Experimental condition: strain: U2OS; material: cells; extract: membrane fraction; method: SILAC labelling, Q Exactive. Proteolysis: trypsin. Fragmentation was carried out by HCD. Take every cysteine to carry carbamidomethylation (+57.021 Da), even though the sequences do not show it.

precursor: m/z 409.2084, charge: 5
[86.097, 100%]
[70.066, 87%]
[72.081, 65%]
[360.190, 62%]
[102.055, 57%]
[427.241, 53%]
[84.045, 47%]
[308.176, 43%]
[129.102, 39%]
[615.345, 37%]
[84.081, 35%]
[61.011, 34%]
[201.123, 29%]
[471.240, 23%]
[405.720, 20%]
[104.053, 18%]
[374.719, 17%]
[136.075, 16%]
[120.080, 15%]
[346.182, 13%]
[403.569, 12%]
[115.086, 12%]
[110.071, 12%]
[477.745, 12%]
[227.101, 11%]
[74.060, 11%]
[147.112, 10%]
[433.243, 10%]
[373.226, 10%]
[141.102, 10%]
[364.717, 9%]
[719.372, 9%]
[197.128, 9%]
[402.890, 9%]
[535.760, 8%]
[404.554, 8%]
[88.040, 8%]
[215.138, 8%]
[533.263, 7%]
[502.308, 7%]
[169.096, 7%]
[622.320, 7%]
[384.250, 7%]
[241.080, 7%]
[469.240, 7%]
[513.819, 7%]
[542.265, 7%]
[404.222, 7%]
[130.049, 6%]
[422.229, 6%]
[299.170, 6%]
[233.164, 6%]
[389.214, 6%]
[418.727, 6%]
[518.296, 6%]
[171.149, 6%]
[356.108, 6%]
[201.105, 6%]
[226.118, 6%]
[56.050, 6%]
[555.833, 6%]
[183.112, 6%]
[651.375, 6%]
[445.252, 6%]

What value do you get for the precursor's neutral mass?
It comes to 2041.006 Da, via (m/z − 1.00728) × 5.

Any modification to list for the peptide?
No reportable modification.

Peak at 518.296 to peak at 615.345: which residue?
Subtraction gives 97.049, which matches the residue mass of proline (P) (97.053).

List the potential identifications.
1) KETKPEPMEEDLPENKK (99%)

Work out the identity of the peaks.
70.066 imm. P | 74.060 y1 2+ | 84.045 imm. E-H2O | 84.081 imm. K-NH3 | 86.097 imm. L/I | 88.040 imm. D | 102.055 imm. E | 104.053 imm. M | 129.102 y1-H2O | 147.112 y1 | 299.170 y5-H2O 2+ | 308.176 y5 2+ | 364.717 y6 2+ | 405.720 b7 2+ | 422.229 y7 2+ | 469.240 int PENK | 471.240 b8 2+ | 477.745 y8-H2O 2+ | 518.296 y4 | 535.760 b9 2+ | 542.265 y9-H2O 2+ | 615.345 y5

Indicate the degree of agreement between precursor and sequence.
Theoretical m/z 409.2080; mass error +0.9 ppm.

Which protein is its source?
Stress-induced-phosphoprotein 1 (STIP1, P31948), residues 207 to 223.

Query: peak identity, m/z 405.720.
Assignment for m/z 405.720: b7 2+, i.e. the first 7 residues (KETKPEP), charge 2+.